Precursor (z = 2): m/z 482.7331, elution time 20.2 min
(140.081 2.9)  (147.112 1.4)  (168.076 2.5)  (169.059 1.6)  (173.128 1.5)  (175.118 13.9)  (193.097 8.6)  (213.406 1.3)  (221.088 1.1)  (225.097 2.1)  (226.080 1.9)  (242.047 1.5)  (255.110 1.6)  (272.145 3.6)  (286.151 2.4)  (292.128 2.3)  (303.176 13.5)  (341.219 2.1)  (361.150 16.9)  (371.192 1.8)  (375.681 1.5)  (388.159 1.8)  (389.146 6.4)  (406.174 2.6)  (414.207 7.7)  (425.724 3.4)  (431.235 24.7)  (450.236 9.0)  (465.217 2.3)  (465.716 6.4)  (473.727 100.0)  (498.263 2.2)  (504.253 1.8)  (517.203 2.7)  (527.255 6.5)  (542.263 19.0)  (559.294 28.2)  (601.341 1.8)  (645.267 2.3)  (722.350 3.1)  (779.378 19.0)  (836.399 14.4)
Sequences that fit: {"QGGYQQQR": "99%"}
Modifications: none
Elemental formula: C39H61N15O14
Precursor error: -0.6 ppm
Intensity explained: 77%
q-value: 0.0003
Neutral mass: 963.452 Da
Order not shown by the fragments: none
Assignments: b(2)-H2O 168.076 | b(2)-NH3 169.059 | y(1) 175.118 | b(3)-H2O 225.097 | b(3)-NH3 226.080 | y(2)-NH3 286.151 | int. YQ 292.128 | y(2) 303.176 | b(4)-H2O 388.159 | b(4)-NH3 389.146 | b(4) 406.174 | y(3)-NH3 414.207 | y(3) 431.235 | prec-H2O^2+ 473.727 | b(5)-NH3 517.203 | y(4)-NH3 542.263 | y(4) 559.294 | b(6)-NH3 645.267 | y(5) 722.350 | y(6) 779.378 | y(7) 836.399

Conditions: Sample source (organism): Arabidopsis thaliana. Proteolysis: trypsin.